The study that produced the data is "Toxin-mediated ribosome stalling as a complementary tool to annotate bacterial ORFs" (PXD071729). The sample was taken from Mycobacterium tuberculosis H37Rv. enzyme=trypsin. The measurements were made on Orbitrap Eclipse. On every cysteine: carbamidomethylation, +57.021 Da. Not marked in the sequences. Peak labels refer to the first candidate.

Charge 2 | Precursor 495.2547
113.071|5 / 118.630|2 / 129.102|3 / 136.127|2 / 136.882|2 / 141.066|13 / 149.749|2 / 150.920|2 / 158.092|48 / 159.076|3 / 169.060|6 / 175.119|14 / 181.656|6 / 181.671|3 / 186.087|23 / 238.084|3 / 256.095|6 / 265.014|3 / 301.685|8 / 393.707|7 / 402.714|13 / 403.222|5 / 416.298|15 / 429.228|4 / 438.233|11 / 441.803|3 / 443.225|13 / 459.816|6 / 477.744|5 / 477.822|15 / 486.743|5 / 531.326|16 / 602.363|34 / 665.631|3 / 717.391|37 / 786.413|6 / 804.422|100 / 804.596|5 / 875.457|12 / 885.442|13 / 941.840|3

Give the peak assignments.
141.066: internal AS-H2O | 158.092: a_2 | 159.076: internal AS | 169.060: b_2-NH3 | 175.119: y_1 | 186.087: b_2 | 256.095: b_3-NH3 | 301.685: y_5(2+) | 393.707: y_7-H2O(2+) | 402.714: y_7(2+) | 416.298: y_3 | 429.228: y_8-H2O(2+) | 438.233: y_8(2+) | 486.743: prec-NH3(2+) | 531.326: y_4 | 602.363: y_5 | 717.391: y_6 | 786.413: y_7-H2O | 804.422: y_7 | 875.457: y_8

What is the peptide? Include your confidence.
NASDADIKR
Match probability: 99%